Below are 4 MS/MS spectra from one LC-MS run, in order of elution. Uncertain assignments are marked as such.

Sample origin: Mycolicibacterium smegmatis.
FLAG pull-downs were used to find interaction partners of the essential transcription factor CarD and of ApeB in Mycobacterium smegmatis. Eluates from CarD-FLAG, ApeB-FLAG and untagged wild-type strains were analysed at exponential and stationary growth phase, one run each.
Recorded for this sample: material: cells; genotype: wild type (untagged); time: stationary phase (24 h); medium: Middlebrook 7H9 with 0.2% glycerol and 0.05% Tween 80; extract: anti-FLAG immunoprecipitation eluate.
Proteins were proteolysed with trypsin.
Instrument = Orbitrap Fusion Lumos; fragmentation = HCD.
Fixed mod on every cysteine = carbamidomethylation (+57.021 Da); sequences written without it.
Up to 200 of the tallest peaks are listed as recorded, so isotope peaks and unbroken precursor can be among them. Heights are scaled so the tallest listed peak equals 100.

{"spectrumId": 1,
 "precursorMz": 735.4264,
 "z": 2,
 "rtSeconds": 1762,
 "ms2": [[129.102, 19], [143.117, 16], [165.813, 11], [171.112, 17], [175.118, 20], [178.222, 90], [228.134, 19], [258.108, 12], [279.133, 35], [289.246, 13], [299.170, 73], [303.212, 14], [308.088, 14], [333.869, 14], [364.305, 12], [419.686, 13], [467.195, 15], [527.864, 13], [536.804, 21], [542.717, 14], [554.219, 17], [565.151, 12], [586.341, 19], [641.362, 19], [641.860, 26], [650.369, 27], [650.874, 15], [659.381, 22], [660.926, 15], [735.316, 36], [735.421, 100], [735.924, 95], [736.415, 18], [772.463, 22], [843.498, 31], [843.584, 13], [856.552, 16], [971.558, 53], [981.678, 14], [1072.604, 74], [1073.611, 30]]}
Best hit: GIQVTQAIQEVKR
Chance of being right: 0.99
Could also be: n/a
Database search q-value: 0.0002; Order not fixed by the main ion series: G1-I2, Q9-V11
Fragment matches: 143.12 [a2]; 171.11 [b2]; 175.12 [y1]; 228.13 [internal QV]; 258.11 [internal QE]; 299.17 [b3]; 303.21 [y2]; 536.80 [y9++]; 586.34 [y10++]; 641.86 [y11-NH3++]; 650.37 [y11++]; 650.87 [y11++ isotope]; 659.38 [y5]; 735.42 [prec++]; 735.92 [prec++ isotope]; 772.46 [y6]; 843.50 [y7]; 971.56 [y8]; 1072.60 [y9]; 1073.61 [y9 isotope]

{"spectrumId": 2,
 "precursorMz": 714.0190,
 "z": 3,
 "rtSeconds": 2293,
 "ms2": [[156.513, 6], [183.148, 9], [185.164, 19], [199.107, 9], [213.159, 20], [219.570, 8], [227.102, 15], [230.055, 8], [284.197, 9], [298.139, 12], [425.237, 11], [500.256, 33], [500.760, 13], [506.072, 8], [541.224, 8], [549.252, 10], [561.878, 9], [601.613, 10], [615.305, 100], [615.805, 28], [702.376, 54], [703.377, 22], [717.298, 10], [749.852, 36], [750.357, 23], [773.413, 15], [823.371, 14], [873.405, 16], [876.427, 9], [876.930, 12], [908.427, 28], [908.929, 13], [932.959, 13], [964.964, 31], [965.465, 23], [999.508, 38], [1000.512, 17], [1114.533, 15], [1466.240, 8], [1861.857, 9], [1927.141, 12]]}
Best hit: ASSPASSEPIVDPEAPITSER
Chance of being right: 0.90
Could also be: n/a
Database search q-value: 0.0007; Order not fixed by the main ion series: A1-E8, P9-V11, P13-E14, P16-R21
Fragment matches: 298.14 [internal PEA]; 425.24 [internal PIVD]; 500.26 [y9++]; 500.76 [y9++ isotope]; 549.25 [y10-NH3++]; 702.38 [y6]; 703.38 [y6 isotope]; 717.30 [b8]; 773.41 [y7]; 999.51 [y9]; 1000.51 [y9 isotope]; 1114.53 [y10]

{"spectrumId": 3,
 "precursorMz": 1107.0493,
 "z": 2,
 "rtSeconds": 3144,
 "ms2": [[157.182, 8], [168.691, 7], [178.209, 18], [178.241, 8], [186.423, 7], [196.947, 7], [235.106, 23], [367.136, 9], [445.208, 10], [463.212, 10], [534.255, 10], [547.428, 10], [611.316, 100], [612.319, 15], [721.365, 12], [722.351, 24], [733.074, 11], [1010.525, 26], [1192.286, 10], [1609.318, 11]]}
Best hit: SFVEAAQGNDAISAIQPGFYK
Chance of being right: 0.90
Could also be: n/a
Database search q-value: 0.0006; Order not fixed by the main ion series: S1-F2, V3-E4, A6-I12, S13-Q16, P17-K21
Fragment matches: 235.11 [b2]; 445.21 [b4-H2O]; 463.21 [b4]; 534.26 [b5]; 611.32 [y5]; 612.32 [y5 isotope]; 722.35 [y6-NH3]; 1010.53 [y9]

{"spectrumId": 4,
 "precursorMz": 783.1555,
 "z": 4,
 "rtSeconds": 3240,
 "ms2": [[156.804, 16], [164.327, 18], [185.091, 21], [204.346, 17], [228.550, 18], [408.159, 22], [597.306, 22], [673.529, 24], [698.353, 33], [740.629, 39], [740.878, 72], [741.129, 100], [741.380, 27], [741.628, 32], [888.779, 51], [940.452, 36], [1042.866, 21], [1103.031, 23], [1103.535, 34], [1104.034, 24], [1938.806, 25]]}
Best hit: VAPSITEKVPLM[Oxidation]GADGYFALINQTEHVGR
Chance of being right: 0.60
Could also be: n/a
Fragment matches: 597.31 [y5]; 698.35 [y6]; 740.63 [y27++++]; 740.88 [y27++++ isotope]; 741.13 [y27++++ 2nd isotope]; 741.38 [y27++++ 3rd isotope]; 940.45 [y8]; 1103.03 [y20++]; 1103.54 [y20++ isotope]; 1104.03 [y20++ 2nd isotope]